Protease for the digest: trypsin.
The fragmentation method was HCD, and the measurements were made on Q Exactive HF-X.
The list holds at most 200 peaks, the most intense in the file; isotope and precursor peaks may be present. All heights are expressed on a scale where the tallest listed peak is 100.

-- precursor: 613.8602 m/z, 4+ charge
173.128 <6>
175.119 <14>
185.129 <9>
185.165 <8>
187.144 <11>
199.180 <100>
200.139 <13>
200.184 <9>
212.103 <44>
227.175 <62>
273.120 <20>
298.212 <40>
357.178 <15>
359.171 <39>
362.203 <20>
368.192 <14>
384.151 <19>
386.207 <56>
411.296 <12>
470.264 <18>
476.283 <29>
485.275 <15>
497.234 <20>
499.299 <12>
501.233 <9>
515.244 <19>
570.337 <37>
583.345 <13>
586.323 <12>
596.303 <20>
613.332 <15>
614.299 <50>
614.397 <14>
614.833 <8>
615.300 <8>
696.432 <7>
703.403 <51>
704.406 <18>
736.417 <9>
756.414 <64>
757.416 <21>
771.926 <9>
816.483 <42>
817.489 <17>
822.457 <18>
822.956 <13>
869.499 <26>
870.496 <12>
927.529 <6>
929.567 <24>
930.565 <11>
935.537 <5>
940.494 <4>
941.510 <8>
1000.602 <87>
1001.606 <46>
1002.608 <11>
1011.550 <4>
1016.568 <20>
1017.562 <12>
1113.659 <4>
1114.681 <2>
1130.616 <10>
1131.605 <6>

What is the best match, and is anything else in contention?
IINELILTAQEREILGGLTVTR
Match probability: 0.99

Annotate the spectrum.
199.180 -> a2+; 227.175 -> b2+; 703.403 -> y7+; 816.483 -> y8+; 476.283 -> y4+; 929.567 -> y9+; 822.457 -> y15++; 470.264 -> b4+; 704.406 -> y7+ iso1; 817.489 -> y8+ iso1; 357.178 -> INE internal; 175.119 -> y1+; 583.345 -> b5+; 822.956 -> y15++ iso1; 930.565 -> y9+ iso1; 736.417 -> y13++; 200.184 -> a2+ iso1; 771.926 -> y14++; 696.432 -> b6+; 935.537 -> y17++
Probable second peptide in the scan: LIALLEVLSQK, 2+, precursor 613.89. Ions: 298.212 -> b3+; 362.203 -> y3+; 411.296 -> b4+; 1000.602 -> y9+